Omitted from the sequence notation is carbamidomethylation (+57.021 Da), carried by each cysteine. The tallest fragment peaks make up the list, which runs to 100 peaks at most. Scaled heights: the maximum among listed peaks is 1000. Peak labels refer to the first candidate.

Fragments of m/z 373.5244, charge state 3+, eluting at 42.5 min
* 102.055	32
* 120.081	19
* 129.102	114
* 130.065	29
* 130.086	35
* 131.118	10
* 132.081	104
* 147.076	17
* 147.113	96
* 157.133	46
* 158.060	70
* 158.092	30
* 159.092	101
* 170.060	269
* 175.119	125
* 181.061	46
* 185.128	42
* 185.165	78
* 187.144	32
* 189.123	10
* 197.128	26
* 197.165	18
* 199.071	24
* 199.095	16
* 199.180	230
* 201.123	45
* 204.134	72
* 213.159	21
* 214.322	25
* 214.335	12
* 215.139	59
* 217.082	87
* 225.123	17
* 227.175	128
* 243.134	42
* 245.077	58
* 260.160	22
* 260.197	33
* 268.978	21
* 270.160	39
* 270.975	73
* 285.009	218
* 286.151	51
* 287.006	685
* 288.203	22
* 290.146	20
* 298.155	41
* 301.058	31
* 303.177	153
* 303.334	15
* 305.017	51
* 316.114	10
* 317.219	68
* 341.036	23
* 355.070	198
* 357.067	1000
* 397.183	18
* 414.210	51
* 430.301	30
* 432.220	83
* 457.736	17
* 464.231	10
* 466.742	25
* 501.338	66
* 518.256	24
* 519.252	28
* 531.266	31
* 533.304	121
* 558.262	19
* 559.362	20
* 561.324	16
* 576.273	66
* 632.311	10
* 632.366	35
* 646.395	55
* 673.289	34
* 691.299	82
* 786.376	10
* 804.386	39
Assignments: 175.119 = y1 +R; 303.177 = y2 +Q; 432.220 = y3 +E; 519.252 = y4 +S; 576.273 = y5 +G; 691.299 = y6 +D; 804.386 = y7 +I; 466.742 = y8²⁺ +K; 158.092 = b2²⁺ +WK; 286.151 = y2-NH3; 414.210 = y3-H2O; 558.262 = y5-H2O; 673.289 = y6-H2O; 786.376 = y7-H2O; 457.736 = y8-H2O²⁺; 298.155 = b2-NH3; 102.055 = imm E; 159.092 = imm W
Call: WKIDGSEQR
Est. probability: 99%
Modified residues: none; Elemental formula: C48H75N15O16; Calculated mass: 1117.5516 Da; Share of listed intensity explained: 17%; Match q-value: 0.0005; Residues whose order the peaks leave open: none

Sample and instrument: Proteolysis: trypsin. Spectra from Q Exactive HF.